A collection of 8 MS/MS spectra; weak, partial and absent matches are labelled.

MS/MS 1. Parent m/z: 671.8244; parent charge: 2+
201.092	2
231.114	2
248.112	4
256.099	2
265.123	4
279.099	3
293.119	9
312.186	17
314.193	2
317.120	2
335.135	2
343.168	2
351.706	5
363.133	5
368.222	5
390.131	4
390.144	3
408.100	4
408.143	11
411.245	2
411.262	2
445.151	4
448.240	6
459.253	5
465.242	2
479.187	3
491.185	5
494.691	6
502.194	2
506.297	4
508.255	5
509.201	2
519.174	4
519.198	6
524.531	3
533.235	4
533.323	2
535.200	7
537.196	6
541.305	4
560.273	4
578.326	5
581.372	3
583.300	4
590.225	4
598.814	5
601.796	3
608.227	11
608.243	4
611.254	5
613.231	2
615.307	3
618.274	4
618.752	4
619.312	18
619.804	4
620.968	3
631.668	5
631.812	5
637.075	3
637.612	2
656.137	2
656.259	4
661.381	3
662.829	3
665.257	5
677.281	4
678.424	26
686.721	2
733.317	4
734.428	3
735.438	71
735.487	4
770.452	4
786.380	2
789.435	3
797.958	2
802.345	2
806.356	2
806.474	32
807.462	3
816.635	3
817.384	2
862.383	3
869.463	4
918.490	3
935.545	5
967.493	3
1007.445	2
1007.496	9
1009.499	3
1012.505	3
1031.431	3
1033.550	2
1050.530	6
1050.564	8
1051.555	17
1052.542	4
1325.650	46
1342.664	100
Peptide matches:
1. EYDEAGPGIVHR [0.75]
Fragment matches: a2 = 265.123 | b2 = 293.119 | y2 = 312.186 | y7^2+ = 368.222 | b3-H2O = 390.131 | b3 = 408.143 | y3 = 411.245 | y9-H2O^2+ = 459.253 | b4-H2O = 519.174 | b4 = 537.196 | b5-H2O = 590.225 | b5 = 608.227 | y6-NH3 = 661.381 | parent-H2O^2+ = 662.829 | b6 = 665.257 | y6 = 678.424 | y7 = 735.438 | y8-NH3 = 789.435 | y8 = 806.474 | y9-NH3 = 918.490 | y10 = 1050.530 | parent = 1342.664

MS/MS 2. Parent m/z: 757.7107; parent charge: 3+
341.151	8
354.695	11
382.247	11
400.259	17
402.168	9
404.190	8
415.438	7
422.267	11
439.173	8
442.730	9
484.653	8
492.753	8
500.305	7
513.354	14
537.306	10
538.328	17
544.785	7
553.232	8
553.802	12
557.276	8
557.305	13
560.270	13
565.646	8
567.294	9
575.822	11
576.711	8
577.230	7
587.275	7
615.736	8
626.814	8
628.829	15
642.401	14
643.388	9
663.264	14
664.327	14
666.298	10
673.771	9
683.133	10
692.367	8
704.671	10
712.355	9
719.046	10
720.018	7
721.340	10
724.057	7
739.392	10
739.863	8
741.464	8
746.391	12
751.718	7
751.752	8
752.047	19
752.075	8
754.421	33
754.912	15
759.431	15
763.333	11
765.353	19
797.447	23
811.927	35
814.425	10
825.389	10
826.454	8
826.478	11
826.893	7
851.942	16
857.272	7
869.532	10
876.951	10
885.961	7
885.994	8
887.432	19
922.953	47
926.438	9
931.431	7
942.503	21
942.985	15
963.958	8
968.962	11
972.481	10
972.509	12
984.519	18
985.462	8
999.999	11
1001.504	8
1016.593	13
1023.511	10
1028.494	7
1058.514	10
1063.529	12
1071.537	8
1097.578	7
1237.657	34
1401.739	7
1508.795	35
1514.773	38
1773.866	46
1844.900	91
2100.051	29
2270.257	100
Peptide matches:
1. VATDNFDPANKIGEGGFGPVHK with an M+1 precursor [0.45]
2. VATDNFDPAN[Deamidated]KIGEGGFGPVHK [0.30]
The 1 Da shift has two readings: isotope or deamidation.
Fragment matches for the leading candidate: y10^2+ = 492.753 | y5 = 537.306 | b11^2+ = 587.275 | parent-NH3^3+ = 751.718 | parent-NH3^3+ 13C = 752.047 | y15^2+ = 754.421 | b7 = 763.333 | b15^2+ = 765.353 | y16^2+ = 811.927 | y17-NH3^2+ = 876.951 | b18-NH3^2+ = 887.432 | b9 = 931.431 | b20-NH3^2+ = 985.462 | y19^2+ = 999.999 | y11 = 1097.578 | y20 = 2100.051

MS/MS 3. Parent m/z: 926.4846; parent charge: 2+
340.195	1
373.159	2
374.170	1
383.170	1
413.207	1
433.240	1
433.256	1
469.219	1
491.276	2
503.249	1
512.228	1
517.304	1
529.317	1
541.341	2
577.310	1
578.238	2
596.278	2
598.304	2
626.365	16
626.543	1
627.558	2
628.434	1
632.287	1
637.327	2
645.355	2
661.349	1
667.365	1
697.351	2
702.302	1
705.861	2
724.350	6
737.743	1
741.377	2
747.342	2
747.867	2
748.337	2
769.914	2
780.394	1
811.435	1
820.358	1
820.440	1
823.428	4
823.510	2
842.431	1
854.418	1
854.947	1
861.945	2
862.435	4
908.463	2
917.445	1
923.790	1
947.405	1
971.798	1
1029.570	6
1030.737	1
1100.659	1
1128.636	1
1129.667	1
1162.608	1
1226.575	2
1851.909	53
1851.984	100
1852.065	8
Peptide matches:
1. VGGSTH[Carbamidomethyl]QVPIEIGSTQGK [0.20]
2. [Carbamidomethyl]-VGGSTHQVPIEIGSTQGK [0.15]
The site of the modification is ambiguous.
Fragment matches for the leading candidate: y4 = 433.240 | y5-NH3 = 503.249 | y6 = 577.310 | b6 = 596.278 | b7 = 724.350 | y15-NH3^2+ = 811.435 | b8 = 823.428 | y10 = 1029.570 | y11 = 1128.636 | b11 = 1162.608 | parent = 1851.984

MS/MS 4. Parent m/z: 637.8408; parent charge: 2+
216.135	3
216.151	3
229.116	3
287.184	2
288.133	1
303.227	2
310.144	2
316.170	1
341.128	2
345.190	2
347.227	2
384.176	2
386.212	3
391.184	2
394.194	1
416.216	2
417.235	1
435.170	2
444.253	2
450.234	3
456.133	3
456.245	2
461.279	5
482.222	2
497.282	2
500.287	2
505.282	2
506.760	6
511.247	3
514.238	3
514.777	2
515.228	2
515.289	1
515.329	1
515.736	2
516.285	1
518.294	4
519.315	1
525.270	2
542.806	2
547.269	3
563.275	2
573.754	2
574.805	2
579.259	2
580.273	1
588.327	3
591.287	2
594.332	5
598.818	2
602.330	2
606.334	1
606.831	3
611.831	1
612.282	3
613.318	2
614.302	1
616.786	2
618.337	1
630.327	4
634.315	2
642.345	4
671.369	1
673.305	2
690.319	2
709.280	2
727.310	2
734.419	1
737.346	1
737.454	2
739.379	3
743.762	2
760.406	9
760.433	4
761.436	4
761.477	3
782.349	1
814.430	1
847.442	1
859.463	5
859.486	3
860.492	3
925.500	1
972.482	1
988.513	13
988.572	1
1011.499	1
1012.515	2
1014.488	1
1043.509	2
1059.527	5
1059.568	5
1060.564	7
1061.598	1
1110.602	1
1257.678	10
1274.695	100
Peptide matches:
1. SKAEVNQGNTVK [0.99]
Fragment matches: b2 = 216.135 | y3 = 347.227 | b4 = 416.216 | y4-NH3 = 444.253 | y4 = 461.279 | b5-H2O = 497.282 | y5-H2O = 500.287 | b5 = 515.289 | y5 = 518.294 | y11^2+ = 594.332 | b7-H2O = 739.379 | y7 = 760.406 | y8 = 859.463 | y9 = 988.513 | b10-H2O = 1011.499 | y10 = 1059.527

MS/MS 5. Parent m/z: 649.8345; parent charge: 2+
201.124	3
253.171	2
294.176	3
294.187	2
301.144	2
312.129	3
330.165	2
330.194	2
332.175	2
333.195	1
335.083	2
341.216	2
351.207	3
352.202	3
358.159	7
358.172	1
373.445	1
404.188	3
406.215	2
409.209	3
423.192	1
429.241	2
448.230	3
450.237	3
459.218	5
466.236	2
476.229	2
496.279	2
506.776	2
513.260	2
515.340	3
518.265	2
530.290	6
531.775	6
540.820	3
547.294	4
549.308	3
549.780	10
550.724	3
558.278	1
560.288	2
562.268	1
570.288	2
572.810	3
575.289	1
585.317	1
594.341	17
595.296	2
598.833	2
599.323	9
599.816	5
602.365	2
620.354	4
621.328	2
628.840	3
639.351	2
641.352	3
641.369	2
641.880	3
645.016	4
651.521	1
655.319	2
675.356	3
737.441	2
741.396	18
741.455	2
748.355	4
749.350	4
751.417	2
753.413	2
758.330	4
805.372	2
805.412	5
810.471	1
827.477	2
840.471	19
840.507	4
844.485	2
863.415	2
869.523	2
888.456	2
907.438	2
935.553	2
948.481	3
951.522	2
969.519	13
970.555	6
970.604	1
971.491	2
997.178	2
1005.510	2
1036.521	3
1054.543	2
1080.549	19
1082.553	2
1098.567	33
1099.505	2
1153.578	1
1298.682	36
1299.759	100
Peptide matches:
1. TVEEVFK[Carbamidomethyl]DFK [0.50]
2. TVEEVFKDFK[Carbamidomethyl] [0.10]
3. TVEEVFKD[Carbamidomethyl]FK [0.05]
The site of the modification is ambiguous.
Fragment matches for the leading candidate: b2 = 201.124 | y2 = 294.176 | b3 = 330.165 | VEE internal = 358.159 | y3 = 409.209 | y8^2+ = 549.780 | b5 = 558.278 | y9^2+ = 599.323 | y5 = 741.396 | y6 = 840.471 | y7 = 969.519 | y8-H2O = 1080.549 | y8 = 1098.567

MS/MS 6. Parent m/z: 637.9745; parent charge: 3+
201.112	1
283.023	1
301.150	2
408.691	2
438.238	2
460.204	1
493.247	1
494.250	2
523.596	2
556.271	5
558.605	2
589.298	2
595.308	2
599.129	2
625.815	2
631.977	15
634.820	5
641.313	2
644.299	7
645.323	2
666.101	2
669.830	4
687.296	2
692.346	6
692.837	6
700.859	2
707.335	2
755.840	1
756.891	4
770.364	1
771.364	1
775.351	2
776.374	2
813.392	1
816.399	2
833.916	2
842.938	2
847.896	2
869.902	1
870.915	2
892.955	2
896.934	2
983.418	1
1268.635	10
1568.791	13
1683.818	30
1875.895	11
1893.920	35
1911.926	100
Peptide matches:
1. EVDGKN[Deamidated]GWRVEQSHNR [0.85]
Fragment matches: y10-H2O^2+ = 625.815 | parent-H2O^3+ = 631.977 | y10^2+ = 634.820 | y5 = 641.313 | b6 = 644.299 | y11^2+ = 692.346 | y6 = 770.364 | y13-NH3^2+ = 776.374 | y10 = 1268.635 | y13 = 1568.791 | y14 = 1683.818 | parent = 1911.926

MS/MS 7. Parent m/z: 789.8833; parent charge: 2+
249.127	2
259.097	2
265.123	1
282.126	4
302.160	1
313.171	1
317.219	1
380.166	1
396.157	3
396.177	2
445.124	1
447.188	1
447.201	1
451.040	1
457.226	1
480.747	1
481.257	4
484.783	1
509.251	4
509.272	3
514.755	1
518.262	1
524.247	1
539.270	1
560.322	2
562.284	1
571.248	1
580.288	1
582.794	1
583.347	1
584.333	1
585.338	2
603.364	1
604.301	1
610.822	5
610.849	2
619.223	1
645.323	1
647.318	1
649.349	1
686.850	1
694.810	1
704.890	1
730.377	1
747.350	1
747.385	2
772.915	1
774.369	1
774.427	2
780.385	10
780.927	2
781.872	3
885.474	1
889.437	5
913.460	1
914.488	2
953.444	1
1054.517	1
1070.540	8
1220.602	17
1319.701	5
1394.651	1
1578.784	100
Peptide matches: unknown

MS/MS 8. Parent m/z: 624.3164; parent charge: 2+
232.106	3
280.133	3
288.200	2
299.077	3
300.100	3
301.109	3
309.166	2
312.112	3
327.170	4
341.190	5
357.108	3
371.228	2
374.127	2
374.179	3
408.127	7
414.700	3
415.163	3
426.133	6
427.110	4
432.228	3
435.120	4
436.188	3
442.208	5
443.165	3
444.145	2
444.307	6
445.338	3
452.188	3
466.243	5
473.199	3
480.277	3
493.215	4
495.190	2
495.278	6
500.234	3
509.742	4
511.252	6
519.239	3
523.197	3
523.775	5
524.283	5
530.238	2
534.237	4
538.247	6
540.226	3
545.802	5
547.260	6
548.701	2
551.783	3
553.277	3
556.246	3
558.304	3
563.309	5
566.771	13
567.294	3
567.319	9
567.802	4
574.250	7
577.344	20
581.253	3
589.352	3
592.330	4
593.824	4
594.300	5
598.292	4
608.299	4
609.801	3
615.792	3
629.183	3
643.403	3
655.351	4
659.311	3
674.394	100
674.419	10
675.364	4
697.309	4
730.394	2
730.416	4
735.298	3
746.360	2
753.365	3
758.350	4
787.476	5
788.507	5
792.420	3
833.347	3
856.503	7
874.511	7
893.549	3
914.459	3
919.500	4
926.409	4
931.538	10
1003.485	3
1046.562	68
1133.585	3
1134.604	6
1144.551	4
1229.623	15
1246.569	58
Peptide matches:
1. NSN[Deamidated]GSLPTSTIR [0.99]
Fragment matches: y2 = 288.200 | b4-NH3 = 357.108 | b4 = 374.127 | b5-NH3 = 444.145 | y10^2+ = 523.775 | b6-H2O = 556.246 | y11^2+ = 567.294 | b6 = 574.250 | y5 = 577.344 | parent-NH3^2+ = 615.792 | y6 = 674.394 | y7 = 787.476 | y8-H2O = 856.503 | y8 = 874.511 | y9 = 931.538 | y10 = 1046.562 | y11 = 1133.585

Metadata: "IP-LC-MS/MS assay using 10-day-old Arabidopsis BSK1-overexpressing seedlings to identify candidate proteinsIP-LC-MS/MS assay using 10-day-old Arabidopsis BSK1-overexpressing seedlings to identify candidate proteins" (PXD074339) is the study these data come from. Sample from Arabidopsis thaliana. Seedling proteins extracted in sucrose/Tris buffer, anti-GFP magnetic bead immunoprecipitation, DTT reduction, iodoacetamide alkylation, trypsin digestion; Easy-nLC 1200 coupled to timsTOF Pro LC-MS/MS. Experimental condition: material: seedlings; time: 10 days; extract: anti-GFP immunoprecipitation. The protease here was trypsin. Acquired on timsTOF Pro with CID.